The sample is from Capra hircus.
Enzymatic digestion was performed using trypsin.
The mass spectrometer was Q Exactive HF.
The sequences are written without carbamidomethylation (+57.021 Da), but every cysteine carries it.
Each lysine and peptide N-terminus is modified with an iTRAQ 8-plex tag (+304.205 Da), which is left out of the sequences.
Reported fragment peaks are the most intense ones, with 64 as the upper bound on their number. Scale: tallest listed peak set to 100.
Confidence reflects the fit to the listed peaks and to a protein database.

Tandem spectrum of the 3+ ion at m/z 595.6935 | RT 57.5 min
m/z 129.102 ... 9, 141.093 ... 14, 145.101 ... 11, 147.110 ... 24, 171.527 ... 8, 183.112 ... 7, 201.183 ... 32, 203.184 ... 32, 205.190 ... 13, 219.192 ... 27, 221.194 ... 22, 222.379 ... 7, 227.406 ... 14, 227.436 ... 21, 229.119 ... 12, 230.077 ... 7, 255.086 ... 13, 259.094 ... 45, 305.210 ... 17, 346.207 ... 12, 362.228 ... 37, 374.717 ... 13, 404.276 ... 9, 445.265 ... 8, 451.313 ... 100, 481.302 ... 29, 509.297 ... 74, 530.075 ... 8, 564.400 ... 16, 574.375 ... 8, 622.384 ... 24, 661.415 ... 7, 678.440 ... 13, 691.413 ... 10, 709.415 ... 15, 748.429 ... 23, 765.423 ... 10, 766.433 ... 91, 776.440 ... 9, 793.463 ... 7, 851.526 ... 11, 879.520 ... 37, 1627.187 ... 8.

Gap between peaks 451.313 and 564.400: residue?
Observed difference: 113.087. Matching residue: leucine or isoleucine (L/I). Residue mass: 113.084.

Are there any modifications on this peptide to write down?
None to report.

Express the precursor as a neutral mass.
Using (m/z − 1.00728) × 3, the mass is 1784.059 Da.

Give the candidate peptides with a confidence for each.
GFLSGLLDNIK (0.99)

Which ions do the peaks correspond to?
- int(LD), 229.119
- int(DN), 230.077
- intact tag, 305.210
- b1, 362.228
- y5-NH3^2, 445.265
- y1, 451.313
- a2, 481.302
- b2, 509.297
- y2, 564.400
- b3, 622.384
- y3-NH3, 661.415
- y3, 678.440
- b4-H2O, 691.413
- b4, 709.415
- b5-H2O, 748.429
- b5, 766.433
- y4-NH3, 776.440
- y4, 793.463
- a6, 851.526
- b6, 879.520

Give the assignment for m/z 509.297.
The peak at m/z 509.297 is assigned to b2, which represents the first 2 residues (GF), charge 1+.

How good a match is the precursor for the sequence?
The expected m/z is 595.6959, making the error -4.0 ppm.

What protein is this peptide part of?
Tim44-like domain-containing protein (A0A8C2R4S7), residues 46 to 56 (other genes whose proteins hold it: 6).